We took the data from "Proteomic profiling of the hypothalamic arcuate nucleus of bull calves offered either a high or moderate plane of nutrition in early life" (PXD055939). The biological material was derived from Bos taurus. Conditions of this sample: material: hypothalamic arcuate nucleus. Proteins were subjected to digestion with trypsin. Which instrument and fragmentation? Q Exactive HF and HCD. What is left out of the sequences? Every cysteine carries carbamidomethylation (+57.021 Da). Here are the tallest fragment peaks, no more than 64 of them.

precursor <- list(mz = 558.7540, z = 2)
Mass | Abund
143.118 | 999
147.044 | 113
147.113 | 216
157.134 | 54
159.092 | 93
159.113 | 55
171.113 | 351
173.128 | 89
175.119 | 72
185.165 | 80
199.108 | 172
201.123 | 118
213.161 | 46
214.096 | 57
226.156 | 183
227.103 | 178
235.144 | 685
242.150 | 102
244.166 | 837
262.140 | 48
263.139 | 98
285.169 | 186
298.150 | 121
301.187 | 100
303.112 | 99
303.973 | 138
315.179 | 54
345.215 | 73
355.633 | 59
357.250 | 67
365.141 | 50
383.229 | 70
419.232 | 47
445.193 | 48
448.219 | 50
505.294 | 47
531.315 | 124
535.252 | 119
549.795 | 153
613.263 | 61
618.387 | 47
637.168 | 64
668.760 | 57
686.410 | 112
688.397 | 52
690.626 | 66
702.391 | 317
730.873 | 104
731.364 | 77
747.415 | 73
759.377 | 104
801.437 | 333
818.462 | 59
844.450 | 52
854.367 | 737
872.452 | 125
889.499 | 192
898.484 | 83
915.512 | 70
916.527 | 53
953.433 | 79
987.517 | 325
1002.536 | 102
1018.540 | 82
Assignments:
y1	147.11
W immonium	159.09
a2	235.14
y2	262.14
b2	263.14
y3	448.22
y4	535.25
y7	854.37
y8	953.43
Best hit: YVGFDSWDK (prob. 99%)
Modifications: none | Error: +1.0 ppm | Intensity explained: 22% | Cleavages seen: 6 of 8 | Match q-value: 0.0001 | Protein: Ubiquitin carboxyl-terminal hydrolase 15 (USP15, Q2HJE4) | Location: 44-52 | Species: Bos taurus | Residues the ladder does not order: G3-D5